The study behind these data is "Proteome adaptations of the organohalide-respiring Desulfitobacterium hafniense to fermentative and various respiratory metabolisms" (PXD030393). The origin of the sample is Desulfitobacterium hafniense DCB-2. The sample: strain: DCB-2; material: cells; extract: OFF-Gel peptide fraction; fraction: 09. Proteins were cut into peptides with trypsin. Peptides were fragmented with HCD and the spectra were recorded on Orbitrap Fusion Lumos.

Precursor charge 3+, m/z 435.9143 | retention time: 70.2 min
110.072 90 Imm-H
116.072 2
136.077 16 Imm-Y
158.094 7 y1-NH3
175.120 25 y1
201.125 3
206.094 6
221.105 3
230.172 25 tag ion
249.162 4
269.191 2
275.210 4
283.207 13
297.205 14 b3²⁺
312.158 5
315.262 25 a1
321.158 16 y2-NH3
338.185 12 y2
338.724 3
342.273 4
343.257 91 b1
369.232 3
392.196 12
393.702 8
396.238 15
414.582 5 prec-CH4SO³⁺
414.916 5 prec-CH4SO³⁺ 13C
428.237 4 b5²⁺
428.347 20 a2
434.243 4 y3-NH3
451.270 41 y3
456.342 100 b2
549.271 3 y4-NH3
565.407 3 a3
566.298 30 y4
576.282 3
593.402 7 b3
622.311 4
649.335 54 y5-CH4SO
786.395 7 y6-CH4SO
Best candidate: [TMT6plex]-LIHM[Oxidation]DLYR, probability 0.99
Modified residues: a TMT 6/10/11-plex tag on the N-terminus and oxidation on M4
Precursor error: +7.4 ppm
Intensity explained: 86%
Backbone bonds with an ion: 7 of 7